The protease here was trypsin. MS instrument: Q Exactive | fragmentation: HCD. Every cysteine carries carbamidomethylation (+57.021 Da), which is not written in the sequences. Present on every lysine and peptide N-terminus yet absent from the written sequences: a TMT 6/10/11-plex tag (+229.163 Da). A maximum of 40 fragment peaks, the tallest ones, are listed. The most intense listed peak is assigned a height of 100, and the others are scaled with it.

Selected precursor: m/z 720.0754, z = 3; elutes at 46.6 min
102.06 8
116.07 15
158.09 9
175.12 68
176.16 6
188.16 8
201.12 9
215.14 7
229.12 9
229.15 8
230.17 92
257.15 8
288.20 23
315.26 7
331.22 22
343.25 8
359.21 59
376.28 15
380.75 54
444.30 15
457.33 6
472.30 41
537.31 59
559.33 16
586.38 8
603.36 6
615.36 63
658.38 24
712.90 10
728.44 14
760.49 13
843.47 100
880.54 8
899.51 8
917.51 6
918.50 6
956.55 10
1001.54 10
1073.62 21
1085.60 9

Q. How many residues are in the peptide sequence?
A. A total of 14 residues.

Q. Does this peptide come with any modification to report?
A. Yes; methylation on E3.

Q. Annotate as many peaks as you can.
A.
843.47 b5
230.17 intact tag
175.12 y1
615.36 b3
359.21 b1
537.31 y7(2+)
380.75 y4(2+)
472.30 b2
658.38 y9(2+)
331.22 a1
1073.62 y7
444.30 a2
728.44 b4
760.49 y4
956.55 b6
229.12 internal ID
1085.60 b7
201.12 internal ID-CO
158.09 y1-NH3
586.38 internal KVE
257.15 internal IE[Methyl]
899.51 internal PTDKVE
102.06 E immonium
229.15 internal IE[Methyl]-CO
457.33 internal KV

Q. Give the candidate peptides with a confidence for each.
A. EIE[Methyl]IDIEPTDKVER
How sure: good
Lower-ranked matches: none in contention

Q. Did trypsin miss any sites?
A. It contains 1, located after K11.

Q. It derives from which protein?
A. Ubiquitin-like protein NEDD8 (Nedd8, P29595), residues 12 to 25.

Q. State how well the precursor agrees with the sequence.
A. By calculation the m/z is 720.0718, which means an error of +5.1 ppm.